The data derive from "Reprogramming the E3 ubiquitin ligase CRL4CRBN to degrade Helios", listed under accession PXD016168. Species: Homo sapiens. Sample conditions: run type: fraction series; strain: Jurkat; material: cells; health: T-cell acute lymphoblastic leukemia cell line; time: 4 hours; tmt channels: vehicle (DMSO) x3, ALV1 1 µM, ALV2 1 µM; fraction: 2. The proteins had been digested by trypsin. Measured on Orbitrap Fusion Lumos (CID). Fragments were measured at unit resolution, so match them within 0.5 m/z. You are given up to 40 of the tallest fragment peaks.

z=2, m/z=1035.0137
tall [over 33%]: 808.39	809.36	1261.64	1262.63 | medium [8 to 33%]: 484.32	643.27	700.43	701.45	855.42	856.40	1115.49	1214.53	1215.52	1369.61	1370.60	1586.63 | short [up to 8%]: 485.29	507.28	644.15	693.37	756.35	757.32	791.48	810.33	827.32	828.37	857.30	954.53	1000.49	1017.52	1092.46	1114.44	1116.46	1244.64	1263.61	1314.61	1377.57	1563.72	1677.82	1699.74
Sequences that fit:
1. [+229.1629]-YNWDPSVYDSELPVR (confidence 90%)
Chemical formula: C92[13C]4H138N21[15N]O29
Precursor mass error: +1.2 ppm
Taxon: Homo sapiens
Neutral mass: 2068.013 Da
Residues the ladder does not order: Y1-N2, P5-D9, S10-E11, L12-R15
Fragment annotation:
808.39 → b4
1261.64 → y11
700.43 → y6
701.45 → y6 M+1
1369.61 → b9
484.32 → y4
507.28 → b2
791.48 → b4-NH3
693.37 → b3
1244.64 → y11-NH3